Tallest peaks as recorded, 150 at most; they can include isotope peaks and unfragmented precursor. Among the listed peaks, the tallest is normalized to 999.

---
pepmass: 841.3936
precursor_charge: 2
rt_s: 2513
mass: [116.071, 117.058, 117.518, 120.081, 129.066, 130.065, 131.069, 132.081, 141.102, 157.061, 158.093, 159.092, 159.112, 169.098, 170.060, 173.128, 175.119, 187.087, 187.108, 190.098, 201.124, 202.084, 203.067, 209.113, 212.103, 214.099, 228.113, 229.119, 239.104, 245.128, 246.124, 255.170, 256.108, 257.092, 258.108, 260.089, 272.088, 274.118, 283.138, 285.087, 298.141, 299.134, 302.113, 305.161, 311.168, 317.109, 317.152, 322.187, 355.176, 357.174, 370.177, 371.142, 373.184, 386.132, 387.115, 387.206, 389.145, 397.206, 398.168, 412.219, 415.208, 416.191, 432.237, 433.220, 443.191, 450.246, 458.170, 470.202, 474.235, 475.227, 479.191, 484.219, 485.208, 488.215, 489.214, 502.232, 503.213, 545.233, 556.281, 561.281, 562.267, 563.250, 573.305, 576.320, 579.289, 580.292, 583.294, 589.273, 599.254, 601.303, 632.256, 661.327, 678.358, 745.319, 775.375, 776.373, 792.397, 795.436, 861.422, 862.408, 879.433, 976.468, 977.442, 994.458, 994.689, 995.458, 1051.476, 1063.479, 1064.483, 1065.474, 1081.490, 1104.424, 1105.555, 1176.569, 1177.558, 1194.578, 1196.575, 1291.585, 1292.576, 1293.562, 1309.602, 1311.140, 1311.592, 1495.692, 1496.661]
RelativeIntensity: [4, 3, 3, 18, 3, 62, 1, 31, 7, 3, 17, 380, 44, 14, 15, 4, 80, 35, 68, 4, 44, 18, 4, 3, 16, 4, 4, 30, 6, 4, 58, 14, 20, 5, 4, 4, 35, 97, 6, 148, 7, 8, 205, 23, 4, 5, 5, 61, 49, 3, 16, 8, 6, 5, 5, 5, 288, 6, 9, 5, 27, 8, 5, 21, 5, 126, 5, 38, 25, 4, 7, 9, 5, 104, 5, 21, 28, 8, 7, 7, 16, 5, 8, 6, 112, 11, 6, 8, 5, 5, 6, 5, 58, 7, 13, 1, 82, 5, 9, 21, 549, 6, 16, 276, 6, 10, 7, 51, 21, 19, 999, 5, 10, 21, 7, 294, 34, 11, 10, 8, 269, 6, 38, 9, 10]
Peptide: VSWDISDSNVEQFR, confident, 99%
PTMs: none
Chemical formula: C73H108N20O26
Bonds covered: 12 of 13
From protein: Collagen alpha-1(XIV) chain (Col14a1, Q80X19)
Residues: 754-767
Organism: Mus musculus
Assigned peaks: 120.081 (imm. F); 158.093 (y1-NH3); 159.092 (imm. W); 159.112 (a2); 169.098 (b2-H2O); 173.128 (internal IS-CO); 175.119 (y1); 187.108 (b2); 201.124 (internal IS); 202.084 (internal SN); 203.067 (internal SD); 229.119 (internal DI); 246.124 (internal SW-CO); 256.108 (internal SW-H2O); 258.108 (internal EQ); 274.118 (internal SW); 302.113 (internal WD); 305.161 (y2-NH3); 317.109 (internal DSN); 322.187 (y2); 355.176 (b3-H2O); 357.174 (internal VEQ); 373.184 (b3); 389.145 (internal SWD); 432.237 (y3-H2O); 433.220 (y3-NH3); 450.246 (y3); 470.202 (b4-H2O); 488.215 (b4); 489.214 (b4 iso1); 502.232 (internal SWDI); 561.281 (y4-H2O); 562.267 (y4-NH3); 573.305 (a5); 579.289 (y4); 580.292 (y4 iso1); 589.273 (y10-NH3^2); 601.303 (b5); 661.327 (y5-NH3); 678.358 (y5); 775.375 (y6-NH3); 776.373 (y6-NH3 iso1); 792.397 (y6); 861.422 (y7-H2O); 862.408 (y7-NH3); 879.433 (y7); 977.442 (y8-NH3); 994.458 (y8); 995.458 (y8 iso1); 1063.479 (y9-H2O); 1064.483 (y9-H2O iso1); 1081.490 (y9); 1176.569 (y10-H2O); 1177.558 (y10-NH3); 1194.578 (y10); 1291.585 (y11-H2O); 1309.602 (y11); 1495.692 (y12)

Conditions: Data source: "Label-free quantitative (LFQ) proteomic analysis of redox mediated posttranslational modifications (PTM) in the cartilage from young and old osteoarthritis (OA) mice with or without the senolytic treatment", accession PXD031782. The sample originates from Mus musculus. Sample conditions: strain: C57BL/6; material: knee joint cartilage; health: osteoarthritis (anterior cruciate ligament transection). Proteolytic enzyme: trypsin. Mass spectrometer used: Q Exactive HF.